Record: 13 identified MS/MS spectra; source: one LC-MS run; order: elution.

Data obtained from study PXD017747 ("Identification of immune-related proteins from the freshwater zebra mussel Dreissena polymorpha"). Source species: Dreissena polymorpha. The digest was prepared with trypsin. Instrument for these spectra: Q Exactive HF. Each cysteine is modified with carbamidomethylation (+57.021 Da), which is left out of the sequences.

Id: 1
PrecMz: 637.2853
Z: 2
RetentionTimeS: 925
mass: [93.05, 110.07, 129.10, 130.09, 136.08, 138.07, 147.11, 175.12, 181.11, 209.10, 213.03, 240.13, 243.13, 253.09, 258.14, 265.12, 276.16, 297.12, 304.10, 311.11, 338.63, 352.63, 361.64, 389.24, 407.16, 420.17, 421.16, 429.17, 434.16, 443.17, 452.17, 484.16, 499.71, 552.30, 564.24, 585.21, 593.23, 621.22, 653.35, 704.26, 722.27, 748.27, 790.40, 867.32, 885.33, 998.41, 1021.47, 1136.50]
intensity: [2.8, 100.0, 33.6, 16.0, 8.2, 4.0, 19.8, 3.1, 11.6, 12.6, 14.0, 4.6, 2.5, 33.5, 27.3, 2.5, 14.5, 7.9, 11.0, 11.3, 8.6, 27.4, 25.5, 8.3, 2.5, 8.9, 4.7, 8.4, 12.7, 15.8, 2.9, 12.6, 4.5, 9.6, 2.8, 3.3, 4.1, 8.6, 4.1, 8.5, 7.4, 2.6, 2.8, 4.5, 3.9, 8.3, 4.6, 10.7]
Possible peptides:
1. HDCAHTYLEK (0.99)
Molecular formula: C54H80N16O18S
Protein: Ras GTPase-activating-like protein IQGAP1 (DPMN_106592, A0A9D4K591)
Precursor neutral mass: 1272.556 Da
Order taken from the database: C3-A4
Identified fragments:
m/z 110.07: imm H
m/z 129.10: y1-H2O
m/z 130.09: y1-NH3
m/z 136.08: imm Y
m/z 147.11: y1
m/z 181.11: internal AH-CO
m/z 209.10: internal AH
m/z 243.13: internal LE
m/z 253.09: b2
m/z 258.14: y2-H2O
m/z 265.12: internal TY
m/z 276.16: y2
m/z 311.11: b5++
m/z 352.63: b6-H2O++
m/z 361.64: b6++
m/z 389.24: y3
m/z 434.16: b7-H2O++
m/z 443.17: b7++
m/z 484.16: b4
m/z 499.71: b8++
m/z 552.30: y4
m/z 564.24: b9++
m/z 593.23: a5
m/z 621.22: b5
m/z 653.35: y5
m/z 704.26: b6-H2O
m/z 722.27: b6
m/z 867.32: b7-H2O
m/z 885.33: b7
m/z 998.41: b8
m/z 1021.47: y8
m/z 1136.50: y9

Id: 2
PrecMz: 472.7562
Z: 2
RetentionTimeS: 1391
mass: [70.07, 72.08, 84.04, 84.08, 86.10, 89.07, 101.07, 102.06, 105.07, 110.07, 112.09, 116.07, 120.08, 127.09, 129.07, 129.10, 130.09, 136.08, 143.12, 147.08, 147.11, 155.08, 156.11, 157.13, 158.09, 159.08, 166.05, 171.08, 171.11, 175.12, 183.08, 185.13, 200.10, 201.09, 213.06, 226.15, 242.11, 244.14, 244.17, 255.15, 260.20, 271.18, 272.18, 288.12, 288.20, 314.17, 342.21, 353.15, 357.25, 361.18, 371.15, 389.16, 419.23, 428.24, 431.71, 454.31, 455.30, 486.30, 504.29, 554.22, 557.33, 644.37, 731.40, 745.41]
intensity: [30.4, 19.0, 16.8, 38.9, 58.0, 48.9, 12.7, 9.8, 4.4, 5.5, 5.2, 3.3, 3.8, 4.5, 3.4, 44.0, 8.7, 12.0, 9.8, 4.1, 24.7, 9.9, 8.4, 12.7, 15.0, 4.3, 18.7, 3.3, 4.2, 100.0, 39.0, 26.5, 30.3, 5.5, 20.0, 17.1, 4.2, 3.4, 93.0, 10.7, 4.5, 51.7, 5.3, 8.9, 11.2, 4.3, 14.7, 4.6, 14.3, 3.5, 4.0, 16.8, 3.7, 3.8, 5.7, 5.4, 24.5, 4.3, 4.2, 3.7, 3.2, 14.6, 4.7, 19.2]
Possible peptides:
1. AQTSAELPK (0.99)
Molecular formula: C40H69N11O15
Protein: Uncharacterized protein (DPMN_093801, A0A9D4L6F1)
Precursor neutral mass: 943.498 Da
Order taken from the database: A1-Q2
Identified fragments:
m/z 70.07: imm P
m/z 84.04: imm E-H2O
m/z 84.08: imm K-NH3
m/z 86.10: imm L/I
m/z 101.07: imm Q
m/z 102.06: imm E
m/z 129.10: y1-H2O
m/z 130.09: y1-NH3
m/z 147.11: y1
m/z 183.08: b2-NH3
m/z 200.10: b2
m/z 226.15: y2-H2O
m/z 244.17: y2
m/z 288.12: internal SAE
m/z 314.17: y6-NH3++
m/z 357.25: y3
m/z 371.15: b4-NH3
m/z 428.24: y8-H2O++
m/z 486.30: y4
m/z 557.33: y5
m/z 644.37: y6
m/z 745.41: y7

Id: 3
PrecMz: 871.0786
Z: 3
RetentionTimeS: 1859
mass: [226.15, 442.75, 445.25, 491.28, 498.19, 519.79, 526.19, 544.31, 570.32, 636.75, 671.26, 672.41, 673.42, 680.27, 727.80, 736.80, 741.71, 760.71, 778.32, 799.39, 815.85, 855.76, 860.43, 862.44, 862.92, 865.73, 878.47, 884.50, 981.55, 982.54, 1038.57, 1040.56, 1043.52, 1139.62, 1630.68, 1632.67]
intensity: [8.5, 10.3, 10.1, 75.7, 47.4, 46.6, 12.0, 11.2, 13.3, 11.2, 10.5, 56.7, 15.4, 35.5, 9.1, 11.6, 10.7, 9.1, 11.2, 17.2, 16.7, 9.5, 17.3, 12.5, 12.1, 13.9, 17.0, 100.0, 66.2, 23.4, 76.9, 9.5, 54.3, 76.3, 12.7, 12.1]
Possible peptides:
1. TDDGHSEDRVCSITGPPDKVQAAR (0.90)
Molecular formula: C105H171N35O41S
Protein: K Homology domain-containing protein (DPMN_150610, A0A9D4FE32)
Precursor neutral mass: 2610.214 Da
Order taken from the database: T1-D3, G4-H5, S6-C11, P17-D18, Q21-R24
Identified fragments:
m/z 442.75: y8++
m/z 445.25: y4
m/z 491.28: y9++
m/z 498.19: b9-H2O++
m/z 519.79: y10++
m/z 526.19: b5
m/z 544.31: y5
m/z 570.32: y11++
m/z 636.75: b11++
m/z 671.26: b12-H2O++
m/z 672.41: y6
m/z 680.27: b12++
m/z 727.80: b13-H2O++
m/z 736.80: b13++
m/z 760.71: y21+++
m/z 778.32: b14-H2O++
m/z 815.85: b15++
m/z 884.50: y8
m/z 981.55: y9
m/z 1038.57: y10
m/z 1043.52: y19++
m/z 1139.62: y11
m/z 1630.68: b15

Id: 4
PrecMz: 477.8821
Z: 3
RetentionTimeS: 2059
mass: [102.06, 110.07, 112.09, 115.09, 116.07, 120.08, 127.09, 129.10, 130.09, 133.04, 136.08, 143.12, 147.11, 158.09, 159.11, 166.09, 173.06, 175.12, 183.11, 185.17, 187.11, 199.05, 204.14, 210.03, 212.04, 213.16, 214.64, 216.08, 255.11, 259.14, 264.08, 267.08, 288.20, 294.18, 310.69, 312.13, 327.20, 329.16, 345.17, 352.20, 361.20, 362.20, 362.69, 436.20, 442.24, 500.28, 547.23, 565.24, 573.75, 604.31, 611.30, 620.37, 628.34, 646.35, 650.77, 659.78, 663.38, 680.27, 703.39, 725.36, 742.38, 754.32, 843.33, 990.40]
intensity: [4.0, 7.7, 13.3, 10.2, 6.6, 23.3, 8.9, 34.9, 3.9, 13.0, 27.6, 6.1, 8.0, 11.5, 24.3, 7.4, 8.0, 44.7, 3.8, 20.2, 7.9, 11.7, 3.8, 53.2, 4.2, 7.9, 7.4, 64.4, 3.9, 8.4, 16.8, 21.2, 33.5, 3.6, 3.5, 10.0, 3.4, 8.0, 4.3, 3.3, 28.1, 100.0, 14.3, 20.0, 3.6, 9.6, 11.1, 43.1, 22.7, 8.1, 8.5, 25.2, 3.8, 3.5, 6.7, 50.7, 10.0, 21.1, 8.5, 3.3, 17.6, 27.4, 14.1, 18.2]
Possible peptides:
1. LGDRFYDECTR (0.99)
Molecular formula: C60H90N18O21S
Protein: Piwi (DPMN_150059, A0A9D4J1P3)
Precursor neutral mass: 1430.624 Da
Order taken from the database: G2-D3, C9-T10
Identified fragments:
m/z 102.06: imm E
m/z 112.09: imm R-NH3
m/z 120.08: imm F
m/z 133.04: imm C(cam)
m/z 136.08: imm Y
m/z 143.12: a2
m/z 158.09: y1-NH3
m/z 175.12: y1
m/z 259.14: y2-NH3
m/z 329.16: internal GDR
m/z 436.20: y3
m/z 442.24: b4
m/z 547.23: y4-H2O
m/z 565.24: y4
m/z 573.75: y8++
m/z 650.77: y10-H2O++
m/z 659.78: y10++
m/z 680.27: y5
m/z 843.33: y6
m/z 990.40: y7
Further peaks fit a co-eluting peptide: VLNQPDLR, 2+, precursor 477.77. Ions: b2 213.16, y2 288.20, b3 327.20, y4 500.28, y5 628.34, y6 742.38

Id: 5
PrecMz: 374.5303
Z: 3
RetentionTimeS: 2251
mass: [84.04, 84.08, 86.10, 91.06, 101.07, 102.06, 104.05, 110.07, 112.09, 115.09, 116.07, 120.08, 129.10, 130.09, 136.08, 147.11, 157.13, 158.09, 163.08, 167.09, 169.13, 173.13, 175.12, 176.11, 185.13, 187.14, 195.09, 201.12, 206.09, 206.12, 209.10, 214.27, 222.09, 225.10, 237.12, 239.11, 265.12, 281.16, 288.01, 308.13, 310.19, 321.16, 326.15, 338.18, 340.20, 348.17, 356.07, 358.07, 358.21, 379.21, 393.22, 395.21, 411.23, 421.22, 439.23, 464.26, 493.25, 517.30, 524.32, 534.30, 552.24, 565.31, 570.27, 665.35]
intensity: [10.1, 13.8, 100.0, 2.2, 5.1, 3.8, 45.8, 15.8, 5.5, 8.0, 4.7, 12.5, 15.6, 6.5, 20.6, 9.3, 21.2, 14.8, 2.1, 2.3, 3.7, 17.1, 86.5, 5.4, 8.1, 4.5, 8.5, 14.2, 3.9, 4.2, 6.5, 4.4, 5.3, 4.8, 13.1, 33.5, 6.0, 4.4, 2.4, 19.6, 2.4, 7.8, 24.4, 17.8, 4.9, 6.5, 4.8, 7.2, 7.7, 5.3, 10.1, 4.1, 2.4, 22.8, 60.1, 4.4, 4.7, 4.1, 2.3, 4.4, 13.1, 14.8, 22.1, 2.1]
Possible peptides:
1. THSLLMTYR (0.99)
Molecular formula: C49H80N14O14S
Protein: Integrin beta (DPMN_058430, A0A9D4C1R3)
Precursor neutral mass: 1120.569 Da
Order taken from the database: T1-H2, M6-T7
Identified fragments:
m/z 86.10: imm L/I
m/z 104.05: imm M
m/z 110.07: imm H
m/z 112.09: imm R-NH3
m/z 136.08: imm Y
m/z 158.09: y1-NH3
m/z 173.13: internal SL-CO
m/z 175.12: y1
m/z 201.12: internal SL
m/z 225.10: internal HS
m/z 237.12: internal TY-CO
m/z 239.11: b2
m/z 265.12: internal TY
m/z 308.13: b3-H2O
m/z 321.16: y2-NH3
m/z 326.15: b3
m/z 338.18: y2
m/z 411.23: a4
m/z 421.22: b4-H2O
m/z 439.23: b4
m/z 534.30: b5-H2O
m/z 570.27: y4
m/z 665.35: b6-H2O

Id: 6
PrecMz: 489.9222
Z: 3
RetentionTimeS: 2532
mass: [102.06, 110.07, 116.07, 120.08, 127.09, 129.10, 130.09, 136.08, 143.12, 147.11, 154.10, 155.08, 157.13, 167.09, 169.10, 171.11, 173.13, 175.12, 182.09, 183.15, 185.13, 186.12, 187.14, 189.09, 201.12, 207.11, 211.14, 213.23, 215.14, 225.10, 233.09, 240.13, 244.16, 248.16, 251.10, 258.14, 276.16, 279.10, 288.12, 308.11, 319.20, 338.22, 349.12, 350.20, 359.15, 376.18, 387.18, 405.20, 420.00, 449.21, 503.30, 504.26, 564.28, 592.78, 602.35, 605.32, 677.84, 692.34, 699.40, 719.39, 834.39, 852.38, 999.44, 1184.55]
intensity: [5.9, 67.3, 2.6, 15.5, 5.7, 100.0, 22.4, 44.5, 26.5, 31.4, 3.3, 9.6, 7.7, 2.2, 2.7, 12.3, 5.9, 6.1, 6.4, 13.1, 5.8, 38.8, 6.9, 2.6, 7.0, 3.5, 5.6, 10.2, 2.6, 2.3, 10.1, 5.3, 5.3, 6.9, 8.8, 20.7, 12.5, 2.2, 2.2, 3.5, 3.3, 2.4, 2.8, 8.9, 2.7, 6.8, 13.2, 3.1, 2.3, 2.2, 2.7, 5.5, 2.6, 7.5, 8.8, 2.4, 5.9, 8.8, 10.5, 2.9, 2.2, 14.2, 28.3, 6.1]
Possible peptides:
1. IGIGKFCSTVEEK (0.99)
Molecular formula: C64H106N16O21S
Protein: VWFA domain-containing protein (DPMN_143807, A0A9D4JKC9)
Precursor neutral mass: 1466.745 Da
Order taken from the database: none
Identified fragments:
m/z 102.06: imm E
m/z 120.08: imm F
m/z 129.10: y1-H2O
m/z 130.09: y1-NH3
m/z 143.12: a2
m/z 147.11: y1
m/z 171.11: b2
m/z 258.14: y2-H2O
m/z 276.16: y2
m/z 349.12: internal CST
m/z 387.18: y3-H2O
m/z 405.20: y3
m/z 504.26: y4
m/z 564.28: y9++
m/z 592.78: y10++
m/z 605.32: y5
m/z 677.84: y12++
m/z 692.34: y6
m/z 852.38: y7
m/z 999.44: y8
m/z 1184.55: y10

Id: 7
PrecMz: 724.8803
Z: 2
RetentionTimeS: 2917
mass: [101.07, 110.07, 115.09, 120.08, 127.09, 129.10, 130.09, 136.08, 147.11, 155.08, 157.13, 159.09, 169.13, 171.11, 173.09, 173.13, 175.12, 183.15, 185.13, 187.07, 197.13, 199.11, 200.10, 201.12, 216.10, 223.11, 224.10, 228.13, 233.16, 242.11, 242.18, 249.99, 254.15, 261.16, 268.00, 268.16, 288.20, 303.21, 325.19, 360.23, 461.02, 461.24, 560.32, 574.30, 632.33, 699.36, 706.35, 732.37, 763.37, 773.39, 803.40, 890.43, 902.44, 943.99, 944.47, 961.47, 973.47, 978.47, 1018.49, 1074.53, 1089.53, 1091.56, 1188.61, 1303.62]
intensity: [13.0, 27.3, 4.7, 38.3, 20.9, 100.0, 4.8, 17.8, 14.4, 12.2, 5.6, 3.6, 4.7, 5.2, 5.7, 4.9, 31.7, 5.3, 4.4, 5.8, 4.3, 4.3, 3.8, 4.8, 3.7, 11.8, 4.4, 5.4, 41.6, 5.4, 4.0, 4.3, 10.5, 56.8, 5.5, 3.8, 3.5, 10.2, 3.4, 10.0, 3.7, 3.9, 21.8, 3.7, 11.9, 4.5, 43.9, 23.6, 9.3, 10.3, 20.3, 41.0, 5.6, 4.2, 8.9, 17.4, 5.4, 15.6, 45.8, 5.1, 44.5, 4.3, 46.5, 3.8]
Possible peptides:
1. LFVAGASAGDVTQGR (0.99)
Molecular formula: C62H101N19O21
Protein: Calpain catalytic domain-containing protein (DPMN_135896, A0A9D4G2D6)
Precursor neutral mass: 1447.746 Da
Order taken from the database: L1-F2, G9-D10, T12-G14
Identified fragments:
m/z 101.07: imm Q
m/z 120.08: imm F
m/z 171.11: internal VA
m/z 173.13: internal VT-CO
m/z 175.12: y1
m/z 200.10: internal AGA
m/z 201.12: internal VT
m/z 216.10: internal GAS
m/z 228.13: internal VAG
m/z 233.16: a2
m/z 261.16: b2
m/z 360.23: b3
m/z 461.24: y4
m/z 560.32: y5
m/z 732.37: y7
m/z 803.40: y8
m/z 890.43: y9
m/z 961.47: y10
m/z 1018.49: y11
m/z 1089.53: y12
m/z 1188.61: y13

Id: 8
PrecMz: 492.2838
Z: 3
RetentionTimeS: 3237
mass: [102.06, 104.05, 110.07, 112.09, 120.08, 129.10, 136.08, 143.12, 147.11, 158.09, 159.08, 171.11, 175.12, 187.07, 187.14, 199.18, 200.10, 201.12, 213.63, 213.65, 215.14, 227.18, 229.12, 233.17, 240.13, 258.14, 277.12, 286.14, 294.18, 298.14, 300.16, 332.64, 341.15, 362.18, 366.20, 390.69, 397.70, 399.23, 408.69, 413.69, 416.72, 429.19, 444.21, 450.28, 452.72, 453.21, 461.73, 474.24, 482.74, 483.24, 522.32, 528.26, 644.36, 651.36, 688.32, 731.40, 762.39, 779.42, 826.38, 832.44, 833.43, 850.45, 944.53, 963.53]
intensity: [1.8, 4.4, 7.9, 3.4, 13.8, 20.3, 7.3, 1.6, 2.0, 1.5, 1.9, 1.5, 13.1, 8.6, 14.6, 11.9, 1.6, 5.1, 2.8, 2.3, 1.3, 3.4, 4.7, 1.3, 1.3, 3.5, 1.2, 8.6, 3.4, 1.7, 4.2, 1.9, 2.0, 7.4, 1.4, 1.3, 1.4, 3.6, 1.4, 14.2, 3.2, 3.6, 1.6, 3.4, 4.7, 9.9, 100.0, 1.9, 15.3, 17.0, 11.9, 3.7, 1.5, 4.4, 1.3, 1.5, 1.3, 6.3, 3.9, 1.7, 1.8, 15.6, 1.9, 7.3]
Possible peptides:
1. ILDAVIAQEPIHR (0.99)
Molecular formula: C66H111N19O19
Protein: Uncharacterized protein (DPMN_062785, A0A9D4HKH0)
Precursor neutral mass: 1473.830 Da
Order taken from the database: D3-V5, P10-H12
Identified fragments:
m/z 102.06: imm E
m/z 110.07: imm H
m/z 112.09: imm R-NH3
m/z 158.09: y1-NH3
m/z 175.12: y1
m/z 199.18: a2
m/z 227.18: b2
m/z 286.14: internal DAV
m/z 300.16: internal LDA
m/z 399.23: internal LDAV
m/z 416.72: y7-H2O++
m/z 522.32: y4
m/z 651.36: y5
m/z 762.39: y6-NH3
m/z 779.42: y6
m/z 832.44: y7-H2O
m/z 833.43: y7-NH3
m/z 850.45: y7
m/z 963.53: y8

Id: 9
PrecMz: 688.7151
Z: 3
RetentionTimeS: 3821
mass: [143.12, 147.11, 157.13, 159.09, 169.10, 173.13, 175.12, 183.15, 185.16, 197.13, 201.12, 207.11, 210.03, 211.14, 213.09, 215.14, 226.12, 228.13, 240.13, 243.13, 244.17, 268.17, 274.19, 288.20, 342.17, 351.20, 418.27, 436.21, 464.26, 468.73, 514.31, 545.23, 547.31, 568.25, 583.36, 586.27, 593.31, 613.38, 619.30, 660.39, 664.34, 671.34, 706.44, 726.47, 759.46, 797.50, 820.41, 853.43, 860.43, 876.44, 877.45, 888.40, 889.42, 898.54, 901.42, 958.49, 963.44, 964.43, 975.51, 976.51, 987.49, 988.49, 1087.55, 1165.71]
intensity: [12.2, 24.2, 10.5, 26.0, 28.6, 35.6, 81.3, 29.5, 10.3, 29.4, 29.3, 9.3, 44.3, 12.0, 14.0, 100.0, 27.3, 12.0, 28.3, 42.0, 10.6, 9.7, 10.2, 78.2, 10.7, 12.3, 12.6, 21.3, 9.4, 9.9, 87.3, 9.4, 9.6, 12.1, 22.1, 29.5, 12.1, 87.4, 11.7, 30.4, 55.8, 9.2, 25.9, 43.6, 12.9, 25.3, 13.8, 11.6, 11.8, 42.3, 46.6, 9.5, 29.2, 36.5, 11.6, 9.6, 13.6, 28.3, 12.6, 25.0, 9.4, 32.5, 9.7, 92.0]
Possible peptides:
1. EIAPAGTGMAPGLTAIVGGRPK (0.90)
Molecular formula: C90H154N26O27S
Protein: Terpene utilization protein AtuA (DPMN_097138, A0A9D4R555)
Precursor neutral mass: 2063.123 Da
Order taken from the database: E1-I2, A3-A10, P11-L13, G18-R20
Identified fragments:
m/z 147.11: y1
m/z 215.14: a2
m/z 226.12: internal PAG
m/z 240.13: internal APA
m/z 243.13: b2
m/z 244.17: y2
m/z 268.17: internal PGL
m/z 464.26: b5-H2O
m/z 514.31: y5
m/z 583.36: y12++
m/z 613.38: y6
m/z 726.47: y7
m/z 797.50: y8
m/z 898.54: y9
m/z 1165.71: y12

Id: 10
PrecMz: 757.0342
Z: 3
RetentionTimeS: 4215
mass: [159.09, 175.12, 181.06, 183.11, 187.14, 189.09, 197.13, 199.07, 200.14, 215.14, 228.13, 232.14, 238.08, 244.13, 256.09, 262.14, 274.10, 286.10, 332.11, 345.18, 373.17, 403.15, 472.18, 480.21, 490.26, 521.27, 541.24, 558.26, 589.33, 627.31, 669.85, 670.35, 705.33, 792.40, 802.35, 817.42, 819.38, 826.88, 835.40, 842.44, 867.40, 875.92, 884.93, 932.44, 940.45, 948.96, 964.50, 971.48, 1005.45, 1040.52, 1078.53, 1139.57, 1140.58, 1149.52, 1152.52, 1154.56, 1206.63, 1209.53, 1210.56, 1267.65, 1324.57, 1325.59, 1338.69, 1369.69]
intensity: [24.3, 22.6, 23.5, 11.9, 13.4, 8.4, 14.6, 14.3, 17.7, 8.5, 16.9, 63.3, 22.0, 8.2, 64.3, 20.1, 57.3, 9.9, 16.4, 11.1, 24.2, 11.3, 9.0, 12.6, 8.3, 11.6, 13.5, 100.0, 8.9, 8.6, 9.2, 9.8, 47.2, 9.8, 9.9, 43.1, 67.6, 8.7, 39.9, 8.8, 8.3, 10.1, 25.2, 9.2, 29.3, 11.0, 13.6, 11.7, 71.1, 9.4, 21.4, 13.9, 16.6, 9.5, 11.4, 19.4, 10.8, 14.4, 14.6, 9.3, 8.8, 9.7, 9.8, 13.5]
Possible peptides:
1. (ac)-SSGVQVSEDAINTFRDMKDK (0.99)
Molecular formula: C94H153N27O36S
Protein: ADF-H domain-containing protein (DPMN_051335, A0A9D4CIT1)
Precursor neutral mass: 2268.081 Da
Order taken from the database: S1-G3, S7-D9, T13-F14, R15-D16, M17-K18, D19-K20
Identified fragments:
m/z 189.09: a2
m/z 199.07: b2-H2O
m/z 244.13: y2-H2O
m/z 256.09: b3-H2O
m/z 262.14: y2
m/z 274.10: b3
m/z 332.11: internal SED
m/z 345.18: a4
m/z 373.17: b4
m/z 403.15: internal SEDA
m/z 521.27: y4
m/z 669.85: y11++
m/z 670.35: y11++ isotope
m/z 792.40: y6
m/z 826.88: y14-NH3++
m/z 835.40: y14++
m/z 875.92: y15-H2O++
m/z 884.93: y15++
m/z 940.45: y16-NH3++
m/z 948.96: y16++
m/z 1040.52: y8
m/z 1154.56: y9
m/z 1267.65: y10
m/z 1338.69: y11
Further peaks fit a co-eluting peptide: TSDGFWNFPNDGR, 2+, precursor 756.83. Ions: y1 175.12, y2 232.14, y5 558.26, y6 705.33, y7 819.38, y8 1005.45, y9 1152.52, y11 1324.57

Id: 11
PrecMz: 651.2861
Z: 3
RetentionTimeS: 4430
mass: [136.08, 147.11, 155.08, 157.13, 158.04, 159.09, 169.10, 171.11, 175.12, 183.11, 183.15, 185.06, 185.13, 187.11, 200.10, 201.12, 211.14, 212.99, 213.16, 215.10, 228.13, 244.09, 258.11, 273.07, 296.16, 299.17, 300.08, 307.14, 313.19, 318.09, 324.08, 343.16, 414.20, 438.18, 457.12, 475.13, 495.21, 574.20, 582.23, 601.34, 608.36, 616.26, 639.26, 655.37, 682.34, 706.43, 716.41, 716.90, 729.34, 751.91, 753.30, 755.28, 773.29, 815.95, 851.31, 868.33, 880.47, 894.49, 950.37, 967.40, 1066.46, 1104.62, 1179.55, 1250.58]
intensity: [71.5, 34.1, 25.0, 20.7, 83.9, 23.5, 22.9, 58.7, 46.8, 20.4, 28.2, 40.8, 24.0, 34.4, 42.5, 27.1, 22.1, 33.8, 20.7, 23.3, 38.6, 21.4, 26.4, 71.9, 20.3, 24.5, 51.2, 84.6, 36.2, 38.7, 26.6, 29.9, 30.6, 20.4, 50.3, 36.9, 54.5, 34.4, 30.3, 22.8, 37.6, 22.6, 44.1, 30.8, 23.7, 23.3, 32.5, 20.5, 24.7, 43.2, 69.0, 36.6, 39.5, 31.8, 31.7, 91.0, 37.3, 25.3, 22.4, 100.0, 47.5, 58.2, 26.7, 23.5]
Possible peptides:
1. (ac)-DDSDVQALVVDNGSGMCK (0.99)
Molecular formula: C77H126N22O33S2
Precursor neutral mass: 1950.836 Da
Order taken from the database: S3-D4
Identified fragments:
m/z 147.11: y1
m/z 157.13: internal AL-CO
m/z 158.04: b1
m/z 185.13: internal AL
m/z 187.11: internal DV-CO
m/z 200.10: internal QA
m/z 213.16: internal LV
m/z 215.10: internal DV
m/z 228.13: internal VQ
m/z 273.07: b2
m/z 299.17: internal VQA
m/z 300.08: internal DSD-H2O
m/z 307.14: y2
m/z 313.19: internal QAL
m/z 318.09: internal DSD
m/z 343.16: internal DVQ
m/z 414.20: internal DVQA
m/z 438.18: y3
m/z 457.12: b4-H2O
m/z 475.13: b4
m/z 495.21: y4
m/z 574.20: b5
m/z 582.23: y5
m/z 639.26: y6
m/z 753.30: y7
m/z 755.28: b7-H2O
m/z 773.29: b7
m/z 851.31: y8-NH3
m/z 868.33: y8
m/z 950.37: y9-NH3
m/z 967.40: y9
m/z 1066.46: y10
m/z 1179.55: y11
m/z 1250.58: y12

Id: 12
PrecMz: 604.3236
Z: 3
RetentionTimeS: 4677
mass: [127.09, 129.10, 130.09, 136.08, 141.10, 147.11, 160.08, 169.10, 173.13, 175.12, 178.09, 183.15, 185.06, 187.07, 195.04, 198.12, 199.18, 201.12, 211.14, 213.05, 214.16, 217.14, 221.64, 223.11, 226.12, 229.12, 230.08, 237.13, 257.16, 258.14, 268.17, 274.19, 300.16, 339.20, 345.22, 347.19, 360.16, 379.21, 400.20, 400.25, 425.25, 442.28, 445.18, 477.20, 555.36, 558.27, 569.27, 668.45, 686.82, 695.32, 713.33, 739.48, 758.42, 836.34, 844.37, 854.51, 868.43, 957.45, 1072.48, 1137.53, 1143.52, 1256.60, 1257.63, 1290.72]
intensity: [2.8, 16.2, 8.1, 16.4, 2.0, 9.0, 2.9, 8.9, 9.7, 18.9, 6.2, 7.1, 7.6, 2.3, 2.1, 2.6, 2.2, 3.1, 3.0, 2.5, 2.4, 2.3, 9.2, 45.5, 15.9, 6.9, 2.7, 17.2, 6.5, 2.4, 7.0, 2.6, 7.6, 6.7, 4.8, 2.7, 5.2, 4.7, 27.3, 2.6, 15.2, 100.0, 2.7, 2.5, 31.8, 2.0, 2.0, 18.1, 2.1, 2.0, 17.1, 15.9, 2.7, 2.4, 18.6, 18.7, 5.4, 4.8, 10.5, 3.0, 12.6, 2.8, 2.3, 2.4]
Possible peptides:
1. VHYPSEMLDALIPAVR (0.99)
Molecular formula: C82H131N21O23S
Protein: Aminopeptidase (DPMN_188354, A0A9D4DQQ9)
Precursor neutral mass: 1809.949 Da
Order taken from the database: V1-H2, P4-E6
Identified fragments:
m/z 136.08: imm Y
m/z 141.10: internal PA-CO
m/z 169.10: internal PA
m/z 175.12: y1
m/z 183.15: internal IP-CO
m/z 187.07: internal DA
m/z 201.12: internal LD-CO
m/z 211.14: internal IP
m/z 221.64: y4++
m/z 229.12: internal LD
m/z 237.13: b2
m/z 257.16: y2-NH3
m/z 268.17: internal PAV
m/z 274.19: y2
m/z 300.16: internal LDA
m/z 345.22: y3
m/z 360.16: internal MLD
m/z 400.20: b3
m/z 425.25: y4-NH3
m/z 442.28: y4
m/z 445.18: internal PSEM
m/z 477.20: internal YPSE
m/z 555.36: y5
m/z 668.45: y6
m/z 695.32: b6-H2O
m/z 713.33: b6
m/z 739.48: y7
m/z 844.37: b7
m/z 854.51: y8
m/z 957.45: b8
m/z 1072.48: b9
m/z 1143.52: b10
m/z 1256.60: b11

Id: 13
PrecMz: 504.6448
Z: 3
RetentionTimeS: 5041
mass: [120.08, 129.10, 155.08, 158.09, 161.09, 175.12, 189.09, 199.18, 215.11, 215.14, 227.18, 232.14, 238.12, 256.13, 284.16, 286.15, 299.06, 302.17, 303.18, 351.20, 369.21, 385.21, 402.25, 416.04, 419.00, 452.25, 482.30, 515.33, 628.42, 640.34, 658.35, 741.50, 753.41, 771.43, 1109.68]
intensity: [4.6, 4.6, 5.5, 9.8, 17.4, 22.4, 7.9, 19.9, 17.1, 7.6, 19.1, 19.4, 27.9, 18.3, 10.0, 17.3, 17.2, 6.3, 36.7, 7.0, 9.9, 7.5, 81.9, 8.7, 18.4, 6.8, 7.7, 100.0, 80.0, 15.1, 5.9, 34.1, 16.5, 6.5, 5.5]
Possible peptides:
1. TSITPGTILILVAGR (0.99)
Molecular formula: C68H122N18O20
Protein: Large ribosomal subunit protein eL6 (DPMN_010615, A0A9D4RZ92)
Precursor neutral mass: 1510.913 Da
Order taken from the database: T1-S2, T4-T7
Identified fragments:
m/z 155.08: internal PG
m/z 158.09: y1-NH3
m/z 161.09: a2
m/z 175.12: y1
m/z 189.09: b2
m/z 199.18: internal IL-CO
m/z 215.11: y2-NH3
m/z 215.14: internal IT
m/z 227.18: internal IL
m/z 232.14: y2
m/z 238.12: internal TPG-H2O
m/z 256.13: internal TPG
m/z 284.16: b3-H2O
m/z 286.15: y3-NH3
m/z 302.17: b3
m/z 303.18: y3
m/z 369.21: internal ITPG
m/z 385.21: b4-H2O
m/z 402.25: y4
m/z 482.30: internal PGTIL
m/z 515.33: y5
m/z 628.42: y6
m/z 640.34: b7-H2O
m/z 658.35: b7
m/z 741.50: y7
m/z 753.41: b8-H2O
m/z 771.43: b8